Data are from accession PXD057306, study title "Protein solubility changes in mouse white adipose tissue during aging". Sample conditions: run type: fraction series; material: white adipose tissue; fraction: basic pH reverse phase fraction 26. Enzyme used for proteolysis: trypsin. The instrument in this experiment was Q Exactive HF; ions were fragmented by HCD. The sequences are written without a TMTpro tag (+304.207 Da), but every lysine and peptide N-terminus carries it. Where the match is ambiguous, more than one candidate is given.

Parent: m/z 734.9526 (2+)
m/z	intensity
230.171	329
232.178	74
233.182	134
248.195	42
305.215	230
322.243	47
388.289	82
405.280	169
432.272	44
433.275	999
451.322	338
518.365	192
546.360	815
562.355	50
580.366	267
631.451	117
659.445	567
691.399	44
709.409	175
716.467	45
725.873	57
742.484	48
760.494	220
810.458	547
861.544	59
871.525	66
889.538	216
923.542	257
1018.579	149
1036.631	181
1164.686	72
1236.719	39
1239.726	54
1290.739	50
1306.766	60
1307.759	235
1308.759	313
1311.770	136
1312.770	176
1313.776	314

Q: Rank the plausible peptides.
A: QLITEEK [0.99]

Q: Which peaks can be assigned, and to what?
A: 305.215 -> cleaved tag | 405.280 -> a_1 | 433.275 -> b_1 | 451.322 -> y_1 | 518.365 -> a_2 | 546.360 -> b_2 | 562.355 -> y_2-18 | 580.366 -> y_2 | 631.451 -> a_3 | 659.445 -> b_3 | 691.399 -> y_3-18 | 709.409 -> y_3 | 742.484 -> b_4-18 | 760.494 -> b_4 | 810.458 -> y_4 | 861.544 -> a_5 | 871.525 -> b_5-18 | 889.538 -> b_5 | 923.542 -> y_5 | 1018.579 -> b_6 | 1036.631 -> y_6

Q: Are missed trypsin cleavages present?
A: None.

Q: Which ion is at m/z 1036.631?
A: m/z 1036.631 corresponds to y_6, i.e. the last 6 residues (LITEEK), charge 1+.